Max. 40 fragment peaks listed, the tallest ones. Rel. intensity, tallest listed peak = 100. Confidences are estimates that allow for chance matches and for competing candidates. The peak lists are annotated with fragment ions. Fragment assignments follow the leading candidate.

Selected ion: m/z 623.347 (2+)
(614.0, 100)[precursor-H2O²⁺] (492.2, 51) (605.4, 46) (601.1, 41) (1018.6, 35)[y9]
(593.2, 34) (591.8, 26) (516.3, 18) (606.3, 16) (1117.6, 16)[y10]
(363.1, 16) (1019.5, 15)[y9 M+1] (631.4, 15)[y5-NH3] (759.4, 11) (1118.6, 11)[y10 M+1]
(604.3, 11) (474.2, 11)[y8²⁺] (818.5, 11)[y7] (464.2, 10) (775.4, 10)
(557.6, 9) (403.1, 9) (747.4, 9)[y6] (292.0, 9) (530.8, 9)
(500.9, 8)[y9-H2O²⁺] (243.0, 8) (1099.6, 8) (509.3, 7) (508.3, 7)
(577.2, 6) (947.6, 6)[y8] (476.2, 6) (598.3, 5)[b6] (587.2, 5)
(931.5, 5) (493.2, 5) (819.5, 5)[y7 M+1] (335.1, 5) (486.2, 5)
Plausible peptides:
1. KVAEAVQEMIK [very strong, 99%]
PTMs: none; Elemental formula: C54H96N14O17S; Monoisotopic mass: 1244.6799 Da; Backbone bonds with an ion: 6 of 10; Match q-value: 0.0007; Taxon: Thermaerobacillus caldiproteolyticus; Precursor neutral mass: 1244.679 Da; Order taken from the database: Q7-K11

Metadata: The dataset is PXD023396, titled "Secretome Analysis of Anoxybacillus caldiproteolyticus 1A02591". In terms of species, the sample is from Thermaerobacillus caldiproteolyticus. Secreted proteases of a thermophilic deep-sea hydrothermal vent bacterium were surveyed to understand its role in organic nitrogen degradation. The strain was grown in casein medium and the culture supernatant proteome was analysed in a single run. Digestion: trypsin. Fragment spectra were generated by CID and measured on LTQ Orbitrap Elite. Fragment tolerance: 0.5 m/z.